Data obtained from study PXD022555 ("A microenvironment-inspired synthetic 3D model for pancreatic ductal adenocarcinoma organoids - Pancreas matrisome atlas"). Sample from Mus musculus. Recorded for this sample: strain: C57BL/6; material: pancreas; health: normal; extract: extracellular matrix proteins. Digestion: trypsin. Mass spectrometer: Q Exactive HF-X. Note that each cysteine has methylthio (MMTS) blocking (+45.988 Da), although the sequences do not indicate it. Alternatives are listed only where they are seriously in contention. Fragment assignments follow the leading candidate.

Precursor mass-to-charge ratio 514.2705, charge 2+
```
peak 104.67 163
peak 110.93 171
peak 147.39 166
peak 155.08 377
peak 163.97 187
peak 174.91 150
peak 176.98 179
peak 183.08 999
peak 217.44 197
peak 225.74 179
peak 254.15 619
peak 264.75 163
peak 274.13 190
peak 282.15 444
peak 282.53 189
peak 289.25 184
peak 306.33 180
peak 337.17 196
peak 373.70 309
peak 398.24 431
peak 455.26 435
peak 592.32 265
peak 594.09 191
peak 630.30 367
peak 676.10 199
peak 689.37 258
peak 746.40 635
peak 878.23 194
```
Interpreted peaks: y4 398.24, y5 455.26, y6 592.32, y7 689.37, y8 746.40, y8 2+ 373.70, b2 183.08, b3 282.15, b7 630.30, a2 155.08, a3 254.15
Suggested sequence: [+27.9949]-GPVGPHGPPGK
Confidence: 0.80
Alternatives: something unlisted (0.20)
Measured neutral mass: 1026.526 Da